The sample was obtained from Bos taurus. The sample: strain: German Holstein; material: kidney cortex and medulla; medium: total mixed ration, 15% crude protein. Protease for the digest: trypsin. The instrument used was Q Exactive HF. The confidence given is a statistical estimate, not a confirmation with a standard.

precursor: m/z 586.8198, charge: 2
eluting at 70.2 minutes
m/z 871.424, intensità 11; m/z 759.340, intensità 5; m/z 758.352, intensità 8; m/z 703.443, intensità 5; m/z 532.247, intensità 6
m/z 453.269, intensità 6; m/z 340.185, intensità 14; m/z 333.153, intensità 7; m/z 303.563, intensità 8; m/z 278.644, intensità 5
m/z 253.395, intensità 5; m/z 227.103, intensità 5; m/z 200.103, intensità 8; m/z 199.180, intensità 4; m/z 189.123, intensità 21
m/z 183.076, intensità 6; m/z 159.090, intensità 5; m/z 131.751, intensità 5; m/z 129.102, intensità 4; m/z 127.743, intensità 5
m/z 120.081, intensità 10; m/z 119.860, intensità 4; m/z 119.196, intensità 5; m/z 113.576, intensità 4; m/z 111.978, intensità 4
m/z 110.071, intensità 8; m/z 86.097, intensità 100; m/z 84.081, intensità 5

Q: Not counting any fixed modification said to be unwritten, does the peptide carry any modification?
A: No reportable modification.

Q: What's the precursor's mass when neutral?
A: A neutral mass of 1171.625 Da follows from (m/z − 1.00728) × 2.

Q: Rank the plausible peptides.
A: AQFGQPEILIG
Assignment confidence: 0.99

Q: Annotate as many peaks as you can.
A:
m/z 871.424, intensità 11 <b8>; m/z 759.340, intensità 5 <unassigned>; m/z 758.352, intensità 8 <b7>; m/z 703.443, intensità 5 <unassigned>; m/z 532.247, intensità 6 <b5>
m/z 453.269, intensità 6 <int PEIL>; m/z 340.185, intensità 14 <int PEI>; m/z 333.153, intensità 7 <int QFG>; m/z 303.563, intensità 8 <unassigned>; m/z 278.644, intensità 5 <unassigned>
m/z 253.395, intensità 5 <unassigned>; m/z 227.103, intensità 5 <int PE>; m/z 200.103, intensità 8 <b2>; m/z 199.180, intensità 4 <unassigned>; m/z 189.123, intensità 21 <y2>
m/z 183.076, intensità 6 <b2-NH3>; m/z 159.090, intensità 5 <unassigned>; m/z 131.751, intensità 5 <unassigned>; m/z 129.102, intensità 4 <unassigned>; m/z 127.743, intensità 5 <unassigned>
m/z 120.081, intensità 10 <F immonium>; m/z 119.860, intensità 4 <unassigned>; m/z 119.196, intensità 5 <unassigned>; m/z 113.576, intensità 4 <unassigned>; m/z 111.978, intensità 4 <unassigned>
m/z 110.071, intensità 8 <unassigned>; m/z 86.097, intensità 100 <L/I immonium>; m/z 84.081, intensità 5 <unassigned>

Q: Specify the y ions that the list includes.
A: y2.

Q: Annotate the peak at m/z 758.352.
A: Identity of m/z 758.352: b7 - the first 7 residues (AQFGQPE), charge 1+.

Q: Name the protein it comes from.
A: Enoyl-CoA hydratase, mitochondrial (ECHS1, Q58DM8), residues 158 to 168; number of other genes with the same peptide: 1.

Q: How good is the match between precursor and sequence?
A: Calc. m/z 586.8191, error +1.1 ppm.